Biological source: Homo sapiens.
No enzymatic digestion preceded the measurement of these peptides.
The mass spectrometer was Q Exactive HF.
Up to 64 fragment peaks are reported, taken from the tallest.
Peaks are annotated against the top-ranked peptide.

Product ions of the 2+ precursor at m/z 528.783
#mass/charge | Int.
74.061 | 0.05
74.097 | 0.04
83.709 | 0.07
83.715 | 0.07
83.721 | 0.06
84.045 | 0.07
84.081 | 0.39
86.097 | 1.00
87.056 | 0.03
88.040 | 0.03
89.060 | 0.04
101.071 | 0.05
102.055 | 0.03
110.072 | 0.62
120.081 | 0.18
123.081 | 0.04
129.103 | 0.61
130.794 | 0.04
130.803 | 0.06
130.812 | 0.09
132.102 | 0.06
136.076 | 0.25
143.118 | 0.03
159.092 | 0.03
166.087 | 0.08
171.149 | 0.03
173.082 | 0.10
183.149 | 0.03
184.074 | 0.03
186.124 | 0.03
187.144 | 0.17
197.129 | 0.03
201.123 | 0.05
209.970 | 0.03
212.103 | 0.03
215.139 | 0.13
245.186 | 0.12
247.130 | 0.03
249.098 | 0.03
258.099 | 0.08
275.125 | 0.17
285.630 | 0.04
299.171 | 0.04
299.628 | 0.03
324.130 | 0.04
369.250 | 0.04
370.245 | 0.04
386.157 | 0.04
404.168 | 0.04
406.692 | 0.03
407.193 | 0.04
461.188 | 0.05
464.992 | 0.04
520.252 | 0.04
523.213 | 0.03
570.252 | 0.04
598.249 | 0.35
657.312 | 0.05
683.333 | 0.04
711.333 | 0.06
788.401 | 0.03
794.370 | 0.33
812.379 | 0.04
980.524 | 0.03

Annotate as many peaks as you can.
74.061 = immonium T; 84.045 = immonium E-H2O; 86.097 = immonium L/I; 102.055 = immonium E; 110.072 = immonium H; 132.102 = y1; 187.144 = int(LT-CO); 197.129 = int(LT-H2O); 215.139 = int(LT); 245.186 = y2; 247.130 = a2; 275.125 = b2; 299.628 = b5(2+); 324.130 = int(HEG); 386.157 = b3-H2O; 404.168 = b3; 406.692 = b7(2+); 461.188 = b4; 570.252 = a5; 598.249 = b5; 683.333 = a6; 711.333 = b6; 794.370 = b7-H2O; 812.379 = b7

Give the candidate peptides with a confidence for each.
HHEGHLTLL (99%)

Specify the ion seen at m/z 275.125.
The annotation at m/z 275.125 is b2, which stands for the first 2 residues (HH), charge 1+.

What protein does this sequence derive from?
Ribonuclease 3 (DROSHA, Q9NRR4), residues 1169 to 1177.

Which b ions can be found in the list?
b2, b3, b4, b5, b6 and b7.